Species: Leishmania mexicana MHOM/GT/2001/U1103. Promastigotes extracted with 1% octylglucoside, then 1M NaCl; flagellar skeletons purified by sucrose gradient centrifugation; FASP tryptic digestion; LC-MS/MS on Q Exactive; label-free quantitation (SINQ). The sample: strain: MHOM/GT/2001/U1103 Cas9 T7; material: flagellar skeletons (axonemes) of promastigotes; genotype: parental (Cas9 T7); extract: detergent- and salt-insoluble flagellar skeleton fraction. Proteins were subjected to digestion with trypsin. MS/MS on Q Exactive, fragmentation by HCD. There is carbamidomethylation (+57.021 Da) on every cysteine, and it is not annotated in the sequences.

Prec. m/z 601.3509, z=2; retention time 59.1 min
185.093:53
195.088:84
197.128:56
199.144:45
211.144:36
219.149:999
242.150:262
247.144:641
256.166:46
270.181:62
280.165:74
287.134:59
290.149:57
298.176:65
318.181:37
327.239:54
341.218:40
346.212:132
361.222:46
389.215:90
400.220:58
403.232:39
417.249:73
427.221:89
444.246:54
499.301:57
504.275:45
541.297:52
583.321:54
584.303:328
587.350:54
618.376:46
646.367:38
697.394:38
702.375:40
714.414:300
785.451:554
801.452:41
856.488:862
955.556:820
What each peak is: [(504.275, "y4"), (714.414, "y6 +IP"), (856.488, "y8 +AA"), (955.556, "y9 +V"), (247.144, "b2 +FV"), (346.212, "b3 +V"), (417.249, "b4 +A"), (785.451, "b8"), (287.134, "y2-NH3"), (400.220, "y3-NH3"), (583.321, "y5-H2O"), (584.303, "y5-NH3"), (697.394, "y6-NH3"), (219.149, "a2"), (185.093, "internal-PS"), (199.144, "internal-VV"), (211.144, "internal-IP"), (242.150, "internal-VAA"), (256.166, "internal-AAI"), (270.181, "internal-VVA"), (280.165, "internal-IPS-H2O"), (298.176, "internal-IPS"), (341.218, "internal-VVAA"), (427.221, "internal-PSLE")]
Rank 1: FVVAAIPSLER
Confidence in the match: 99%
Alternatives: none
PTMs: none
Formula: C56H92N14O15
Error: +0.5 ppm
Matched intensity: 87%
Backbone bonds with an ion: 6 of 10
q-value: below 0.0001
Protein match: U2A'/phosphoprotein 32 family A C-terminal domain-containing protein (LMXM_34_3310, E9B6L0)
Residues: 110-120
Measured neutral mass: 1200.687 Da
Residues whose order the peaks leave open: F1-V2, I6-P7, L9-R11